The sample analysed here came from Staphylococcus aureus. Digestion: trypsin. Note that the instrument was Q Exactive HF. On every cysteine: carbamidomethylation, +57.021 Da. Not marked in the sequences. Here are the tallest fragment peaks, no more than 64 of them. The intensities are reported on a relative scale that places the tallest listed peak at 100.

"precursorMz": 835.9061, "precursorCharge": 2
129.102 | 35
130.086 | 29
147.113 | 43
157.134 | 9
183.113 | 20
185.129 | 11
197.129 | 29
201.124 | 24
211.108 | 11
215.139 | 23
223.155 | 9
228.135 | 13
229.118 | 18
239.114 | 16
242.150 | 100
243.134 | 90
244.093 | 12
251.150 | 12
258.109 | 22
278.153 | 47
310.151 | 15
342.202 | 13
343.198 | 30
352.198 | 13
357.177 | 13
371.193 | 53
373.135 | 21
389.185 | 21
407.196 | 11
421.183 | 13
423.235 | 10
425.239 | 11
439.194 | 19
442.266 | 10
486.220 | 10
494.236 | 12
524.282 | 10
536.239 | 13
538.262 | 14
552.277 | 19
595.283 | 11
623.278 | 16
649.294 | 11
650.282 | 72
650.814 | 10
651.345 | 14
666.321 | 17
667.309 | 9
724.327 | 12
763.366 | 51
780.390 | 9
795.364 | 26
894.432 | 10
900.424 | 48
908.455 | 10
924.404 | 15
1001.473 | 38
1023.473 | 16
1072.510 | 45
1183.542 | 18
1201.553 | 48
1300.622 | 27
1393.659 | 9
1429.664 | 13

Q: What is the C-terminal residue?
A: K, that is, lysine.

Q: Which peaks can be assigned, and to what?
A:
129.102 y(1)-H2O
130.086 y(1)-NH3
147.113 y(1)
157.134 int AL-CO
185.129 int AL
201.124 int EV-CO
211.108 int EV-H2O
215.139 int LE-CO
223.155 int HI-CO
228.135 int IN
229.118 int EV
239.114 int TH
242.150 b(3)
243.134 int LE
244.093 int NE
251.150 int HI
278.153 y(2)
310.151 int ATH
342.202 int LEV
343.198 a(4)
352.198 int THI
357.177 int INE
371.193 b(4)
373.135 int NEE
389.185 y(3)-H2O
407.196 y(3)
423.235 int ATHI
439.194 int EATH
486.220 int INEE
494.236 int HINE
536.239 y(4)
650.282 y(5)
650.814 y(11)++
763.366 y(6)
900.424 y(7)
908.455 b(9)
1001.473 y(8)
1072.510 y(9)
1183.542 y(10)-H2O
1201.553 y(10)
1300.622 y(11)
1393.659 b(13)
1429.664 y(12)

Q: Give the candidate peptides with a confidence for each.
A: GALEVEATHINEEMK
Probability correct: 0.99
Close rivals: none

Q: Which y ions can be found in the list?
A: y1, y2, y3, y4, y5, y6, y7, y8, y9, y10, y11 and y12.